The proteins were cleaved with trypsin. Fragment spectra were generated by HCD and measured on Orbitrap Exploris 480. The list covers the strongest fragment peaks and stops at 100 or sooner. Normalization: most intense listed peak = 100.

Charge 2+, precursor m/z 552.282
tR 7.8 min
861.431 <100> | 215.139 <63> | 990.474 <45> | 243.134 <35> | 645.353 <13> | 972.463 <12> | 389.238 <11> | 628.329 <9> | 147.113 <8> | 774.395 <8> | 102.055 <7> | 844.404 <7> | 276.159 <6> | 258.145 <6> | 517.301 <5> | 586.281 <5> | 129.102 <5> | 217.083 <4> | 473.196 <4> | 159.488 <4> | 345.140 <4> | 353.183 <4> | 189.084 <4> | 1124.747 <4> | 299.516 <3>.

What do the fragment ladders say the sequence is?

Precursor at m/z 552.282 and 2+, hence neutral mass 1102.549 Da.

The y series is read from the C-terminus and starts from water plus a proton (19.018):
y1 147.113: +128.095 = K
y2 276.159: +129.046 = E
y3 389.238: +113.079 = L/I
y4 517.301: +128.063 = Q
y5 645.353: +128.052 = Q
y6 774.395: +129.042 = E
y7 861.431: +87.036 = S
y8 990.474: +129.043 = E
What remains between the final y ion and the whole peptide (MH+)? 113.08 = L/I

The peptide matched here is IESEQQLEK; its mass is calculated as 1102.551 Da. The ladders do not distinguish L from I.

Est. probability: 99%
Fragment ions: y1 147.113 | y2 276.159 | y3 389.238 | y4 517.301 | y5 645.353 | y6 774.395 | y7 861.431 | y8 990.474 | b2 243.134 | y1-H2O 129.102 | y2-H2O 258.145 | y5-NH3 628.329 | y7-NH3 844.404 | y8-H2O 972.463 | a2 215.139 | int. ES 217.083 | int. SEQ 345.140 | int. SEQQ 473.196 | E immonium 102.055